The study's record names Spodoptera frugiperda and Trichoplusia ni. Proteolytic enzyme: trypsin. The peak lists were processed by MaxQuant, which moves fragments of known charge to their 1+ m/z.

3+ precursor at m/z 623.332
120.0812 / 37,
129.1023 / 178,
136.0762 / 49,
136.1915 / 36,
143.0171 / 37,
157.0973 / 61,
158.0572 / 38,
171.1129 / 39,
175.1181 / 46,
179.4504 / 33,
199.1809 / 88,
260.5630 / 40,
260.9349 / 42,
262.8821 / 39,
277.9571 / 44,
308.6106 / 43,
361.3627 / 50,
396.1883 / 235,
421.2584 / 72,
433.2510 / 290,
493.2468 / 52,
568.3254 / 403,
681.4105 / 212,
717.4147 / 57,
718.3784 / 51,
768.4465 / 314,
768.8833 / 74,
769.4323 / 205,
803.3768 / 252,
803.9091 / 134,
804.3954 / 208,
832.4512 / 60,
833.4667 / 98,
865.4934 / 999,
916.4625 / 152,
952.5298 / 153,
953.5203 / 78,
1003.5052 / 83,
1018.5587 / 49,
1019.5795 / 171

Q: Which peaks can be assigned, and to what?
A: y1 at 175.1181 | y3 at 421.2584 | y4 at 568.3254 | y5 at 681.4105 | y6 at 768.4465 | y7 at 865.4934 | y7 2+ at 433.2510 | y8 at 952.5298 | b7 at 803.3768 | b8 at 916.4625 | b9 at 1003.5052 | b9-H2O 2+ at 493.2468 | imm(F) at 120.0812

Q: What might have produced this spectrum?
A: IKTDSEEISPSLFVFR (very high, 99%)

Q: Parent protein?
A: Probable RNA polymerase II nuclear localization protein SLC7A6OS (LOC113501196, A0A7E5WBH8, Trichoplusia ni), residues 28 to 43.

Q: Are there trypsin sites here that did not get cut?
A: 1 missed, following K2.

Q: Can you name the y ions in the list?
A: y1, y3, y4, y5, y6, y7 and y8.

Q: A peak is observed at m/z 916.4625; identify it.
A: That's b8 at m/z 916.4625, in other words the first 8 residues (IKTDSEEI), charge 1+.